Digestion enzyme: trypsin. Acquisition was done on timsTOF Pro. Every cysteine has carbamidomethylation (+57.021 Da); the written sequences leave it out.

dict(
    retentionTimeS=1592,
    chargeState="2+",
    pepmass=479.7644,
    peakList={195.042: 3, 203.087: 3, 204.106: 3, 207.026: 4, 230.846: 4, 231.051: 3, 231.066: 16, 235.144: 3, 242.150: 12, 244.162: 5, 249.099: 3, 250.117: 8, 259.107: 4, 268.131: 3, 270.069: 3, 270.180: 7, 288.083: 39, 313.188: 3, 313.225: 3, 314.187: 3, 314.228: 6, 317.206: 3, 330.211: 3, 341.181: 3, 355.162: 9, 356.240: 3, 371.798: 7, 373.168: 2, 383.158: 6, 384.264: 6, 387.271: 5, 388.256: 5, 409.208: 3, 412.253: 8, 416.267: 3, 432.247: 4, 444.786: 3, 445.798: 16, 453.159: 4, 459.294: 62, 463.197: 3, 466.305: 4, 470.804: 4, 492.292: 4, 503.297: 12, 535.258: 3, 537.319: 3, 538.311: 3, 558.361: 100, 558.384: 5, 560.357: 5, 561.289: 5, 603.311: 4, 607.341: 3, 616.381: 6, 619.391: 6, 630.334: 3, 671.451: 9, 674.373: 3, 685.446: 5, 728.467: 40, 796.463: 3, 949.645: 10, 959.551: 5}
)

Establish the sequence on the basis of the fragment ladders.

Charge 2+ and m/z 479.7644 put the neutral mass of the precursor at 957.514 Da.

Reading the y ions from the C-terminus, with water plus a proton (19.018) as the start:
y? 388.256: +369.238 = a gap, left open
y? 459.294: +71.038 = A
y? 558.361: +99.067 = V
y? 671.451: +113.090 = L/I
y? 728.467: +57.016 = G
From the final y ion to the whole peptide (MH+): 230.05 = a mass that would fit D + D

Combined: <gap 230.05>GLVA<gap 369.238>. These steps give only the mass of each gap. Leu and Ile weigh the same, so both are written L.

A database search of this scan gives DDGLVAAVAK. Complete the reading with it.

230.05: DD, 230.054 by calculation
369.238: AVAK, 369.238 by calculation
The whole peptide comes to 957.513 Da, against 957.514 measured.

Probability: 99%
Identified fragments:
mz,ion
388.256,y4
459.294,y5
558.361,y6
671.451,y7
728.467,y8
288.083,b3
270.069,b3-H2O
383.158,b4-H2O
242.150,internal VAA
270.180,internal GLV
313.188,internal AAVA